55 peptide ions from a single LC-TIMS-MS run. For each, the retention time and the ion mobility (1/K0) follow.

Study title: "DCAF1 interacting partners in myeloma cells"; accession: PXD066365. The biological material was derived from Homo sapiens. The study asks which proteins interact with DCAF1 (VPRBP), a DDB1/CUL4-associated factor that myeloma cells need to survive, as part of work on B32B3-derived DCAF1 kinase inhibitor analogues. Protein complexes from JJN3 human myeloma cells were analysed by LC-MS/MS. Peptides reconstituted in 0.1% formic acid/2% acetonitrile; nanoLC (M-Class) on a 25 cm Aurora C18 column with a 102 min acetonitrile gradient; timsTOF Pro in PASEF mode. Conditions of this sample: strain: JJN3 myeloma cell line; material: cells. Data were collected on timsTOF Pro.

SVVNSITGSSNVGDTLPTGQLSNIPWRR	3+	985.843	93.9	1.003
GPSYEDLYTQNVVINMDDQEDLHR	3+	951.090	91.6	1.105
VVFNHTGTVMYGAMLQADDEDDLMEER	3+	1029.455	95.2	1.016
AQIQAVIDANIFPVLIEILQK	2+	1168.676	118.9	1.306
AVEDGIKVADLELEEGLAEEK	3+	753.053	94.7	0.938
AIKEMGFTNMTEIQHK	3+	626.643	60.1	0.856
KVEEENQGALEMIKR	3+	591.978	47.4	0.860
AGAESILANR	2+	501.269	46.9	0.797
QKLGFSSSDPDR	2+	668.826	38.1	0.930
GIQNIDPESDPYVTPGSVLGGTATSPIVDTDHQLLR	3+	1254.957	100.2	1.114
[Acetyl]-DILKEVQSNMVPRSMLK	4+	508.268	85.7	0.794
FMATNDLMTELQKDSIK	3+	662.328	91.3	0.908
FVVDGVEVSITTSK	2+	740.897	89.8	0.981
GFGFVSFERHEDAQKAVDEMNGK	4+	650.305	74.3	0.867
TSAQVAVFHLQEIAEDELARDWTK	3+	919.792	104.7	1.122
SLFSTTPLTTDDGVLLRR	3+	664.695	92.1	0.916
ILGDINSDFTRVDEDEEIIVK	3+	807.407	95.3	0.955
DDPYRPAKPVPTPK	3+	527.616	40.1	0.873
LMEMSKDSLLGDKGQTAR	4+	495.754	56.5	0.798
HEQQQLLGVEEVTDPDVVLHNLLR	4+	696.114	104.2	0.903
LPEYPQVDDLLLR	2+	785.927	98.5	1.028
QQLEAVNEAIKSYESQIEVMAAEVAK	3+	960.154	112.0	1.017
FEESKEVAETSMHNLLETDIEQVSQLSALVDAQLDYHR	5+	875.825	114.4	1.054
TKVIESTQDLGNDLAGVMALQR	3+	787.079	94.3	1.031
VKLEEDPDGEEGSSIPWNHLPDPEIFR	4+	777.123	96.6	0.904
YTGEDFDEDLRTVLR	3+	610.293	90.4	0.851
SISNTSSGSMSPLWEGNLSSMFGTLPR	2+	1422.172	109.5	1.373
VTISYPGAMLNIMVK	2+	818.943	101.2	1.087
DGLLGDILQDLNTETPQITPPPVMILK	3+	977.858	118.8	1.049
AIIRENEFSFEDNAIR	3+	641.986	78.9	0.848
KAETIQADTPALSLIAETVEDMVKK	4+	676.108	110.9	0.897
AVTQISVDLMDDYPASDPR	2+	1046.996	91.9	1.164
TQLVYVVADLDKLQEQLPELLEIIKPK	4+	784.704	117.4	1.023
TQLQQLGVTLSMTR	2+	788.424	85.9	1.023
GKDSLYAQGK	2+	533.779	12.1	0.838
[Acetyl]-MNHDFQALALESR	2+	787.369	86.2	1.023
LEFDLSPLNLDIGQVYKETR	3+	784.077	106.6	1.007
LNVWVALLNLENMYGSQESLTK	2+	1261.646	117.6	1.334
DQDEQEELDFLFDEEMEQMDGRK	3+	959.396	106.6	0.976
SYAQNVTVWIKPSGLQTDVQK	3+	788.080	84.5	0.921
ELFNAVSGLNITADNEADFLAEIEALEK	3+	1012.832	117.3	1.135
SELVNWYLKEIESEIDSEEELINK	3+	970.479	115.9	1.146
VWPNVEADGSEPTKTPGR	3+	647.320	57.4	0.871
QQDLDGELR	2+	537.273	43.2	0.863
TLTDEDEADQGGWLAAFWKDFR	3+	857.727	111.2	1.061
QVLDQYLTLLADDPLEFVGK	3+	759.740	116.4	1.001
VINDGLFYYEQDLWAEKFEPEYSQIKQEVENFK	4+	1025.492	111.5	1.100
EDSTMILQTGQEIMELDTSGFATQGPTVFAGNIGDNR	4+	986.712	114.5	1.146
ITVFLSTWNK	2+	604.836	86.5	0.883
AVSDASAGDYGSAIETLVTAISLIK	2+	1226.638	118.9	1.329
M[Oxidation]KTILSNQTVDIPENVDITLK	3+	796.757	90.1	0.927
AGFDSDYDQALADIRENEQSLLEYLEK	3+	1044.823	115.0	1.046
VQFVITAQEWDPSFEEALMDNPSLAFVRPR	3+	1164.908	112.6	1.143
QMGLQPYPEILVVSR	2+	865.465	95.5	1.092
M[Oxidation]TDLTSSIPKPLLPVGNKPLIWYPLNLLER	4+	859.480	111.4	0.927